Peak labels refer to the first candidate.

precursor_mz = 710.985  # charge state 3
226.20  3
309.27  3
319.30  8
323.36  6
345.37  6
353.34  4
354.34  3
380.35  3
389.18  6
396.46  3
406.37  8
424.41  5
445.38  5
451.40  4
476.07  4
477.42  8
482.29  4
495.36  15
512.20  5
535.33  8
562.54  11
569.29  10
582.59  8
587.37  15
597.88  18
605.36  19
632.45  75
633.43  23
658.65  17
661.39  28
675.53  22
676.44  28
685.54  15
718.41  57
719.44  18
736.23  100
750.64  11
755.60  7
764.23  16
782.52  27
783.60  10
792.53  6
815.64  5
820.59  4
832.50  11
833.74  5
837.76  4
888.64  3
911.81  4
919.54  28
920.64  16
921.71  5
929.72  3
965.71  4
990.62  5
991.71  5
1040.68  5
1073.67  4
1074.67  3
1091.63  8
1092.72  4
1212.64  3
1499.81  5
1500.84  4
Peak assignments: 319.30 y3+ | 535.33 y5+ | 632.45 y6+ | 832.50 y8+ | 919.54 y9+ | 990.62 y10+ | 1091.63 y11+ | 764.23 y15++ | 929.72 y18++ | 389.18 b3+ | 605.36 b5+ | 718.41 b6+ | 1040.68 b9+ | 1212.64 b11+ | 1499.81 b14+ | 750.64 b14++ | 685.54 y7-H2O+ | 1073.67 y11-H2O+ | 587.37 b5-H2O+ | 562.54 b10-H2O++ | 597.88 b11-H2O++ | 633.43 y6+ isotope | 719.44 b6+ isotope | 920.64 y9+ isotope | 1074.67 y11-H2O+ isotope | 1092.72 y11+ isotope | 1500.84 b14+ isotope
Sequences that fit:
* (cam)-SEDSELPPQTASEAPSEGSR, 65%
* SE(cam)DSELPPQTASEAPSEGSR, 5%
* another sequence or form, 30%
The fragments leave the site open.
Measured neutral mass: 2129.933 Da

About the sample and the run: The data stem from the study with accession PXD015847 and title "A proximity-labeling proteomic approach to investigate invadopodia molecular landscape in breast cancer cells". Sample origin: Homo sapiens. Sample details: strain: MDA-MB-231; material: cells; extract: avidin pulldown of biotinylated proteins. The digesting enzyme was trypsin. Instrument for these spectra: LTQ Orbitrap Velos. Fragment m/z values are accurate only to about 0.5.